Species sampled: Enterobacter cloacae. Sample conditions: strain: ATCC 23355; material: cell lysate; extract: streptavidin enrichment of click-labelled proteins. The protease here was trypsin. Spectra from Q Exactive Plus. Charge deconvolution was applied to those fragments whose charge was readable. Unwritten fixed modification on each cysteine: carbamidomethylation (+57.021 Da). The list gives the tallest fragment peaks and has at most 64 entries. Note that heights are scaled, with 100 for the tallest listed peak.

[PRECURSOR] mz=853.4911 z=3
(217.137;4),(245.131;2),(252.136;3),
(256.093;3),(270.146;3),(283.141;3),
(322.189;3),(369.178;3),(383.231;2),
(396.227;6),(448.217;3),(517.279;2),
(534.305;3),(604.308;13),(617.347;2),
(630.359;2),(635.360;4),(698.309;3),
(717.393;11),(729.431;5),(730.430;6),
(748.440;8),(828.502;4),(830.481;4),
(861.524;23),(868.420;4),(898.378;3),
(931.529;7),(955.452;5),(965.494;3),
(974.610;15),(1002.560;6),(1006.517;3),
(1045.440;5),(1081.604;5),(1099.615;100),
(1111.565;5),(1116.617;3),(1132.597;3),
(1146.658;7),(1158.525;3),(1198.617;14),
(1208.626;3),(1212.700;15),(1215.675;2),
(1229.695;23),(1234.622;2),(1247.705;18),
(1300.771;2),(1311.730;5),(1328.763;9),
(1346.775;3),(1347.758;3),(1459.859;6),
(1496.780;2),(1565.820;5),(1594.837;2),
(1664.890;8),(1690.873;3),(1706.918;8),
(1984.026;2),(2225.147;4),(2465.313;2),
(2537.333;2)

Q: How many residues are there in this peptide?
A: Residue count: 25.

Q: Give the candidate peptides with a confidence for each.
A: PVHTVTLLLGDTVIPATILGVASDR, 99%

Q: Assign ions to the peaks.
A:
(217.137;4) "unknown",(245.131;2) "unknown",(252.136;3) "int(PAT-H2O)",
(256.093;3) "unknown",(270.146;3) "int(PAT)",(283.141;3) "unknown",
(322.189;3) "unknown",(369.178;3) "unknown",(383.231;2) "int(IPAT)",
(396.227;6) "unknown",(448.217;3) "y4",(517.279;2) "unknown",
(534.305;3) "b5",(604.308;13) "y6",(617.347;2) "b6-H2O",
(630.359;2) "unknown",(635.360;4) "b6",(698.309;3) "unknown",
(717.393;11) "y7",(729.431;5) "unknown",(730.430;6) "b14 2+",
(748.440;8) "b7",(828.502;4) "unknown",(830.481;4) "y8",
(861.524;23) "b8",(868.420;4) "unknown",(898.378;3) "unknown",
(931.529;7) "y9",(955.452;5) "unknown",(965.494;3) "unknown",
(974.610;15) "b9",(1002.560;6) "y10",(1006.517;3) "unknown",
(1045.440;5) "unknown",(1081.604;5) "y11-H2O",(1099.615;100) "y11",
(1111.565;5) "unknown",(1116.617;3) "unknown",(1132.597;3) "unknown",
(1146.658;7) "b11",(1158.525;3) "unknown",(1198.617;14) "unknown",
(1208.626;3) "unknown",(1212.700;15) "y12",(1215.675;2) "unknown",
(1229.695;23) "b12-H2O",(1234.622;2) "unknown",(1247.705;18) "b12",
(1300.771;2) "unknown",(1311.730;5) "unknown",(1328.763;9) "b13-H2O",
(1346.775;3) "b13",(1347.758;3) "unknown",(1459.859;6) "b14",
(1496.780;2) "unknown",(1565.820;5) "unknown",(1594.837;2) "unknown",
(1664.890;8) "unknown",(1690.873;3) "unknown",(1706.918;8) "unknown",
(1984.026;2) "unknown",(2225.147;4) "unknown",(2465.313;2) "unknown",
(2537.333;2) "unknown"

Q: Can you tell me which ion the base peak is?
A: m/z 1099.615 corresponds to y11, i.e. the last 11 residues (PATILGVASDR), charge 1+.